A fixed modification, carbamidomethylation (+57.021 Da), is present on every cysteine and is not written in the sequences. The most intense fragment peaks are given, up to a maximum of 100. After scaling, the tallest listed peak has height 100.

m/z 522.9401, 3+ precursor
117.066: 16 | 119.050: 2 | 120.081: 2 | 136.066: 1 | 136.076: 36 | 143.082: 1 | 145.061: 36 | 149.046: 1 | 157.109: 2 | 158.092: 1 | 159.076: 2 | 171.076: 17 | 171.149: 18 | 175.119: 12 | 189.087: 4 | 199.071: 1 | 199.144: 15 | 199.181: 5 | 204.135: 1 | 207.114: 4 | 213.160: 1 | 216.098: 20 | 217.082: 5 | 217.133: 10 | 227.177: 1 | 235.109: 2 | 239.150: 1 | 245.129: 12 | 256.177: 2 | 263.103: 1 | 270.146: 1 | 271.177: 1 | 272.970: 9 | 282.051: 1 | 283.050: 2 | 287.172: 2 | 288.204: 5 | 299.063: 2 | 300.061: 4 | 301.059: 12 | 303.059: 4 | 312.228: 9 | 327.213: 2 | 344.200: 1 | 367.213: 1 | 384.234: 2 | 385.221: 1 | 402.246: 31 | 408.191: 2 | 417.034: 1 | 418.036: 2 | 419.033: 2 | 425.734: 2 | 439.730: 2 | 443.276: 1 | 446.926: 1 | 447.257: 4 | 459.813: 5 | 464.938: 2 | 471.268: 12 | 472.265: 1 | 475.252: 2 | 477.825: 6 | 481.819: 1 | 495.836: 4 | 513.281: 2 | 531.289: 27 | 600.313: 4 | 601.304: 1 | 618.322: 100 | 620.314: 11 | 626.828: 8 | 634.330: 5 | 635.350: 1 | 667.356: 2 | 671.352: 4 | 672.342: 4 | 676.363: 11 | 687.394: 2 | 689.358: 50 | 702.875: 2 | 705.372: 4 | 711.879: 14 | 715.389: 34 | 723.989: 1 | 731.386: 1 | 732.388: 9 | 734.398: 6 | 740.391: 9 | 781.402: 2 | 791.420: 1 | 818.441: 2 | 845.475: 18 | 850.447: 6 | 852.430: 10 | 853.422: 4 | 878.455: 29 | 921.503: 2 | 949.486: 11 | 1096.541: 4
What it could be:
- SGAVRPFYASENLR [secure]
Mods: none; Mass error: +2.2 ppm; Order taken from the database: P6-F7
Identified fragments:
117.066 a2
120.081 imm F
136.076 imm Y
145.061 b2
157.109 y1-H2O
158.092 y1-NH3
159.076 AS internal
175.119 y1
189.087 SE-CO internal
199.071 SE-H2O internal
207.114 YA-CO internal
216.098 b3
217.082 SE internal
217.133 PF-CO internal
235.109 YA internal
245.129 PF internal
256.177 VR internal
271.177 y2-NH3
288.204 y2
327.213 AVR internal
384.234 y3-H2O
385.221 y3-NH3
402.246 y3
408.191 PFY internal
439.730 b8(2+)
443.276 a5
471.268 b5
475.252 b9(2+)
513.281 y4-H2O
531.289 y4
600.313 y5-H2O
618.322 y5
626.828 y10(2+)
667.356 y11-H2O(2+)
671.352 y6-H2O
676.363 y11(2+)
687.394 a7
689.358 y6
702.875 y12-H2O(2+)
711.879 y12(2+)
715.389 b7
731.386 y13-H2O(2+)
740.391 y13(2+)
852.430 y7
878.455 b8
949.486 b9
1096.541 y9

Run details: Sample origin: Homo sapiens. Fragmentation mode: HCD.